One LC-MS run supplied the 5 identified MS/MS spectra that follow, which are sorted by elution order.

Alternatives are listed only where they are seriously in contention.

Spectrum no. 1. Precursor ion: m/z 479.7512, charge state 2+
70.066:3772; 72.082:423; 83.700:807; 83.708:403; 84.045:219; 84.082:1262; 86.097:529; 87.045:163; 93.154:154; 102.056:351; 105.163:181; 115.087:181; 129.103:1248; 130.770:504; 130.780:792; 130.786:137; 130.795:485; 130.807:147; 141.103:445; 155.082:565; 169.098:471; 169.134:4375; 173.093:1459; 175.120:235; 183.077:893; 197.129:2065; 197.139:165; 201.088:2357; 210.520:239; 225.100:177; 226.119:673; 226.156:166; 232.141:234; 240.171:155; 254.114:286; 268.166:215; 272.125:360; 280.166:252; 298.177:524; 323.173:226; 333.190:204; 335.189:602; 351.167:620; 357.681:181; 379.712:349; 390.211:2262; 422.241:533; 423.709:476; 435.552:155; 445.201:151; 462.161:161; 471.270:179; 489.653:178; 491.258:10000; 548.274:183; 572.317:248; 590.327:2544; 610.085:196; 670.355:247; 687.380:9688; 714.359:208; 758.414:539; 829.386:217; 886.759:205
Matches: {"EAAPVTGTGR": 0.99}
Assigned peaks:
70.066:3772 <P immonium>; 72.082:423 <V immonium>; 83.700:807 <unassigned>; 83.708:403 <unassigned>; 84.045:219 <E-H2O immonium>; 84.082:1262 <unassigned>; 86.097:529 <unassigned>; 87.045:163 <unassigned>; 93.154:154 <unassigned>; 102.056:351 <a_1>; 105.163:181 <unassigned>; 115.087:181 <unassigned>; 129.103:1248 <unassigned>; 130.770:504 <unassigned>; 130.780:792 <unassigned>; 130.786:137 <unassigned>; 130.795:485 <unassigned>; 130.807:147 <unassigned>; 141.103:445 <AP-CO internal>; 155.082:565 <unassigned>; 169.098:471 <AP internal>; 169.134:4375 <PV-CO internal>; 173.093:1459 <a_2>; 175.120:235 <y_1>; 183.077:893 <b_2-H2O>; 197.129:2065 <PV internal>; 197.139:165 <unassigned>; 201.088:2357 <b_2>; 210.520:239 <unassigned>; 225.100:177 <unassigned>; 226.119:673 <unassigned>; 226.156:166 <unassigned>; 232.141:234 <y_2>; 240.171:155 <unassigned>; 254.114:286 <b_3-H2O>; 268.166:215 <APV internal>; 272.125:360 <b_3>; 280.166:252 <PVT-H2O internal>; 298.177:524 <PVT internal>; 323.173:226 <unassigned>; 333.190:204 <y_3>; 335.189:602 <y_7-H2O²⁺>; 351.167:620 <b_4-H2O>; 357.681:181 <unassigned>; 379.712:349 <y_8²⁺>; 390.211:2262 <y_4>; 422.241:533 <unassigned>; 423.709:476 <unassigned>; 435.552:155 <unassigned>; 445.201:151 <unassigned>; 462.161:161 <unassigned>; 471.270:179 <unassigned>; 489.653:178 <unassigned>; 491.258:10000 <y_5>; 548.274:183 <unassigned>; 572.317:248 <y_6-H2O>; 590.327:2544 <y_6>; 610.085:196 <unassigned>; 670.355:247 <y_7-NH3>; 687.380:9688 <y_7>; 714.359:208 <unassigned>; 758.414:539 <y_8>; 829.386:217 <unassigned>; 886.759:205 <unassigned>

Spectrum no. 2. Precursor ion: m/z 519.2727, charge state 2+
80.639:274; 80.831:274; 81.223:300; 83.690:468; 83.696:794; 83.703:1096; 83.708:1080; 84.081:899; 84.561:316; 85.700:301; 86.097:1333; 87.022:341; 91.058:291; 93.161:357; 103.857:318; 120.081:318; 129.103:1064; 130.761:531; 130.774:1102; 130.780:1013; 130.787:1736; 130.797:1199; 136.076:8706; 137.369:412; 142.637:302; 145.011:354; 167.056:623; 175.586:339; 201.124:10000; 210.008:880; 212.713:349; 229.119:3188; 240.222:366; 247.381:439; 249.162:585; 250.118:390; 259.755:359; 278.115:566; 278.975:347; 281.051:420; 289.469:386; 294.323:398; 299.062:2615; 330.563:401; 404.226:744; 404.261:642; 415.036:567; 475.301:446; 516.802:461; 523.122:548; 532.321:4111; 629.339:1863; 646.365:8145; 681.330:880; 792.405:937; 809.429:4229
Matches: {"DLYNGATRK": 0.99}
Assigned peaks:
80.639:274 <unassigned>; 80.831:274 <unassigned>; 81.223:300 <unassigned>; 83.690:468 <unassigned>; 83.696:794 <unassigned>; 83.703:1096 <unassigned>; 83.708:1080 <unassigned>; 84.081:899 <K-NH3 immonium>; 84.561:316 <unassigned>; 85.700:301 <unassigned>; 86.097:1333 <L/I immonium>; 87.022:341 <unassigned>; 91.058:291 <unassigned>; 93.161:357 <unassigned>; 103.857:318 <unassigned>; 120.081:318 <unassigned>; 129.103:1064 <y_1-H2O>; 130.761:531 <unassigned>; 130.774:1102 <unassigned>; 130.780:1013 <unassigned>; 130.787:1736 <unassigned>; 130.797:1199 <unassigned>; 136.076:8706 <Y immonium>; 137.369:412 <unassigned>; 142.637:302 <unassigned>; 145.011:354 <unassigned>; 167.056:623 <unassigned>; 175.586:339 <unassigned>; 201.124:10000 <a_2>; 210.008:880 <unassigned>; 212.713:349 <unassigned>; 229.119:3188 <b_2>; 240.222:366 <unassigned>; 247.381:439 <unassigned>; 249.162:585 <unassigned>; 250.118:390 <YN-CO internal>; 259.755:359 <unassigned>; 278.115:566 <YN internal>; 278.975:347 <unassigned>; 281.051:420 <unassigned>; 289.469:386 <unassigned>; 294.323:398 <unassigned>; 299.062:2615 <unassigned>; 330.563:401 <unassigned>; 404.226:744 <unassigned>; 404.261:642 <y_3>; 415.036:567 <unassigned>; 475.301:446 <y_4>; 516.802:461 <unassigned>; 523.122:548 <unassigned>; 532.321:4111 <y_5>; 629.339:1863 <y_6-NH3>; 646.365:8145 <y_6>; 681.330:880 <unassigned>; 792.405:937 <y_7-NH3>; 809.429:4229 <y_7>

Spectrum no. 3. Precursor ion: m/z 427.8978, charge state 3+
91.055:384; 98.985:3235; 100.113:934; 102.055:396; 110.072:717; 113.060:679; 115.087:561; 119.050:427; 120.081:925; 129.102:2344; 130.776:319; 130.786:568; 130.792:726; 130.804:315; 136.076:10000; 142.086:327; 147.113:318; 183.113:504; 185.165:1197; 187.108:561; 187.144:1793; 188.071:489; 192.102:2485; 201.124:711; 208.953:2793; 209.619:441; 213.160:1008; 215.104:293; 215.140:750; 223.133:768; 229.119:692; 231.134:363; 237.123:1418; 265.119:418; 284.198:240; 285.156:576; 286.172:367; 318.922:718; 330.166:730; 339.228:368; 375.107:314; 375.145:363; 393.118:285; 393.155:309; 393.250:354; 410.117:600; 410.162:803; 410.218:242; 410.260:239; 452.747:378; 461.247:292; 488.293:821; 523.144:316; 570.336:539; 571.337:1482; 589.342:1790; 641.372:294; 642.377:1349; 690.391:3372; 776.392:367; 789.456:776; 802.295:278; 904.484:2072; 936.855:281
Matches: {"YTLDVTTGQRK": 0.99}
Assigned peaks:
91.055:384 <unassigned>; 98.985:3235 <unassigned>; 100.113:934 <unassigned>; 102.055:396 <unassigned>; 110.072:717 <unassigned>; 113.060:679 <unassigned>; 115.087:561 <unassigned>; 119.050:427 <unassigned>; 120.081:925 <unassigned>; 129.102:2344 <y_1-H2O>; 130.776:319 <unassigned>; 130.786:568 <unassigned>; 130.792:726 <unassigned>; 130.804:315 <unassigned>; 136.076:10000 <Y immonium>; 142.086:327 <unassigned>; 147.113:318 <y_1>; 183.113:504 <unassigned>; 185.165:1197 <unassigned>; 187.108:561 <unassigned>; 187.144:1793 <unassigned>; 188.071:489 <unassigned>; 192.102:2485 <unassigned>; 201.124:711 <unassigned>; 208.953:2793 <unassigned>; 209.619:441 <unassigned>; 213.160:1008 <unassigned>; 215.104:293 <unassigned>; 215.140:750 <unassigned>; 223.133:768 <unassigned>; 229.119:692 <unassigned>; 231.134:363 <unassigned>; 237.123:1418 <a_2>; 265.119:418 <b_2>; 284.198:240 <unassigned>; 285.156:576 <unassigned>; 286.172:367 <y_5-H2O²⁺>; 318.922:718 <unassigned>; 330.166:730 <TLD internal>; 339.228:368 <unassigned>; 375.107:314 <unassigned>; 375.145:363 <unassigned>; 393.118:285 <unassigned>; 393.155:309 <unassigned>; 393.250:354 <unassigned>; 410.117:600 <unassigned>; 410.162:803 <unassigned>; 410.218:242 <unassigned>; 410.260:239 <unassigned>; 452.747:378 <y_8²⁺>; 461.247:292 <unassigned>; 488.293:821 <y_4>; 523.144:316 <unassigned>; 570.336:539 <unassigned>; 571.337:1482 <y_5-H2O>; 589.342:1790 <y_5>; 641.372:294 <unassigned>; 642.377:1349 <unassigned>; 690.391:3372 <y_6>; 776.392:367 <unassigned>; 789.456:776 <y_7>; 802.295:278 <unassigned>; 904.484:2072 <y_8>; 936.855:281 <unassigned>

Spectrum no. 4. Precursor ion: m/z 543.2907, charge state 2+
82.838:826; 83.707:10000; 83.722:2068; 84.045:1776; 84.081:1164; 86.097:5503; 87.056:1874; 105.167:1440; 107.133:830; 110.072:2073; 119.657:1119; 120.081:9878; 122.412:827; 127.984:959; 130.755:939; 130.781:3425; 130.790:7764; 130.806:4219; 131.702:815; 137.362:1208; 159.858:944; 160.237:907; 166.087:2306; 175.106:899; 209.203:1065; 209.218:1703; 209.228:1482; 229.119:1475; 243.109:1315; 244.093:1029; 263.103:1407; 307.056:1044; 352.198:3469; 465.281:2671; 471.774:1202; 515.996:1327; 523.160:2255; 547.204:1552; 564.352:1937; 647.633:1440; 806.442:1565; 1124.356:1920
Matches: {"ITHIVNQNF": 0.99}
Assigned peaks:
82.838:826 <unassigned>; 83.707:10000 <unassigned>; 83.722:2068 <unassigned>; 84.045:1776 <Q-NH3 immonium>; 84.081:1164 <unassigned>; 86.097:5503 <L/I immonium>; 87.056:1874 <N immonium>; 105.167:1440 <unassigned>; 107.133:830 <unassigned>; 110.072:2073 <H immonium>; 119.657:1119 <unassigned>; 120.081:9878 <F immonium>; 122.412:827 <unassigned>; 127.984:959 <unassigned>; 130.755:939 <unassigned>; 130.781:3425 <unassigned>; 130.790:7764 <unassigned>; 130.806:4219 <unassigned>; 131.702:815 <unassigned>; 137.362:1208 <unassigned>; 159.858:944 <unassigned>; 160.237:907 <unassigned>; 166.087:2306 <y_1>; 175.106:899 <unassigned>; 209.203:1065 <unassigned>; 209.218:1703 <unassigned>; 209.228:1482 <unassigned>; 229.119:1475 <unassigned>; 243.109:1315 <unassigned>; 244.093:1029 <unassigned>; 263.103:1407 <y_2-NH3>; 307.056:1044 <unassigned>; 352.198:3469 <b_3>; 465.281:2671 <b_4>; 471.774:1202 <unassigned>; 515.996:1327 <unassigned>; 523.160:2255 <unassigned>; 547.204:1552 <unassigned>; 564.352:1937 <b_5>; 647.633:1440 <unassigned>; 806.442:1565 <unassigned>; 1124.356:1920 <unassigned>

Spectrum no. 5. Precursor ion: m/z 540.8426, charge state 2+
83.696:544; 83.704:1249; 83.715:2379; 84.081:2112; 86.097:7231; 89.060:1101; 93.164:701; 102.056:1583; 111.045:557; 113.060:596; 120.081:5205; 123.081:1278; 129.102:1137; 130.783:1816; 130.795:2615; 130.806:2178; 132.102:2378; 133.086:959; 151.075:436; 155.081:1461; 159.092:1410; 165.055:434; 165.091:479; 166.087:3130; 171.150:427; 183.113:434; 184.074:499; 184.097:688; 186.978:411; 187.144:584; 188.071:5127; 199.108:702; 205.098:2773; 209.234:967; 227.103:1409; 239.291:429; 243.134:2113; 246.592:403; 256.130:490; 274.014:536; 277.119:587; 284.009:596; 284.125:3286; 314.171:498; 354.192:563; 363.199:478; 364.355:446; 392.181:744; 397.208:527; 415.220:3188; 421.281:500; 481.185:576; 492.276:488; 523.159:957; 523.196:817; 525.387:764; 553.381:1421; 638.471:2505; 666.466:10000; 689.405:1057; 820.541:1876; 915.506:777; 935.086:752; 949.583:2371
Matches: {"AVRLLLPGEL": 0.85, "something else": 0.15}
Assigned peaks:
83.696:544 <unassigned>; 83.704:1249 <unassigned>; 83.715:2379 <unassigned>; 84.081:2112 <unassigned>; 86.097:7231 <L/I immonium>; 89.060:1101 <unassigned>; 93.164:701 <unassigned>; 102.056:1583 <E immonium>; 111.045:557 <unassigned>; 113.060:596 <unassigned>; 120.081:5205 <unassigned>; 123.081:1278 <unassigned>; 129.102:1137 <unassigned>; 130.783:1816 <unassigned>; 130.795:2615 <unassigned>; 130.806:2178 <unassigned>; 132.102:2378 <y_1>; 133.086:959 <unassigned>; 151.075:436 <unassigned>; 155.081:1461 <unassigned>; 159.092:1410 <unassigned>; 165.055:434 <unassigned>; 165.091:479 <unassigned>; 166.087:3130 <unassigned>; 171.150:427 <unassigned>; 183.113:434 <unassigned>; 184.074:499 <unassigned>; 184.097:688 <unassigned>; 186.978:411 <unassigned>; 187.144:584 <unassigned>; 188.071:5127 <unassigned>; 199.108:702 <unassigned>; 205.098:2773 <unassigned>; 209.234:967 <unassigned>; 227.103:1409 <unassigned>; 239.291:429 <unassigned>; 243.134:2113 <y_2-H2O>; 246.592:403 <unassigned>; 256.130:490 <unassigned>; 274.014:536 <unassigned>; 277.119:587 <unassigned>; 284.009:596 <unassigned>; 284.125:3286 <PGE internal>; 314.171:498 <unassigned>; 354.192:563 <unassigned>; 363.199:478 <unassigned>; 364.355:446 <unassigned>; 392.181:744 <unassigned>; 397.208:527 <y_4-H2O>; 415.220:3188 <y_4>; 421.281:500 <unassigned>; 481.185:576 <unassigned>; 492.276:488 <unassigned>; 523.159:957 <unassigned>; 523.196:817 <unassigned>; 525.387:764 <a_5>; 553.381:1421 <b_5>; 638.471:2505 <a_6>; 666.466:10000 <b_6>; 689.405:1057 <unassigned>; 820.541:1876 <b_8>; 915.506:777 <unassigned>; 935.086:752 <unassigned>; 949.583:2371 <b_9>

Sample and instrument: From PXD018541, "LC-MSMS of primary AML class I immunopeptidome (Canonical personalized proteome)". The sample material stems from Homo sapiens. About 98 million thawed leukemic blasts were snap-frozen. MHC class I peptides were immunopurified and analysed by label-free LC-MS/MS on a Q Exactive HF, mostly in two technical replicates per sample. Recorded for this sample: material: leukemic blasts; clinical group: acute myeloid leukemia; extract: MHC class I peptides. No protease was used to prepare these peptides. The data come from Q Exactive HF.